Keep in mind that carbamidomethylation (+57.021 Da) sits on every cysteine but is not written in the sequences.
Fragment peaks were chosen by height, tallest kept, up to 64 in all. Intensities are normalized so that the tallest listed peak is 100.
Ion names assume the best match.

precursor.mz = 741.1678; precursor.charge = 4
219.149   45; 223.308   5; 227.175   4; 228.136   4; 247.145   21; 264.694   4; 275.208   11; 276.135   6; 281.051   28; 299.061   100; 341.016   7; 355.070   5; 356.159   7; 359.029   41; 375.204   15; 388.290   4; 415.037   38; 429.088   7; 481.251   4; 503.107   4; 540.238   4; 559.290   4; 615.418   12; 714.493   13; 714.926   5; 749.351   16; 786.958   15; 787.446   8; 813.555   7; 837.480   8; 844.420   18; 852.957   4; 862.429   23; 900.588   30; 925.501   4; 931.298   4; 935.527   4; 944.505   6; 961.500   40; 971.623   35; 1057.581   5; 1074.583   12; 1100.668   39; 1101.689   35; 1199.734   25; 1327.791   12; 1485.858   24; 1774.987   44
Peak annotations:
  219.149 a2
  227.175 int LL
  228.136 int NL
  247.145 b2
  275.208 y2
  276.135 int FQ
  375.204 b3
  388.290 y3
  559.290 b5-18
  615.418 y5
  714.493 y6
  714.926 y14^2+
  749.351 b7
  786.958 y16^2+
  813.555 y7
  837.480 y17^2+
  844.420 b8-18
  862.429 b8
  900.588 y8
  935.527 y19-18^2+
  961.500 b9
  971.623 y9
  1074.583 b10
  1100.668 y10
  1199.734 y11
  1327.791 y13
  1485.858 y15
  1774.987 y18
Assignment: VFQTTGDIVLLTTSGTGAVEASVVNLIKK
Conf.: secure, 99%
Matched intensity: 61%
Protein: Uncharacterized aminotransferase OR putativesoluble hydrogenase, small subunit (NVIE_011960, A0A060HFQ8)
Observed mass: 2960.642 Da
Order not fixed by the main ion series: V1-F2, T4-D7, G17-A18, N25-L26

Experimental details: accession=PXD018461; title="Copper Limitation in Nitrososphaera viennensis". Organism of origin: Nitrososphaera viennensis EN76. Proteins were proteolysed with trypsin. These spectra were measured on Q Exactive Plus. Note that fragments of known charge are reported as if singly charged.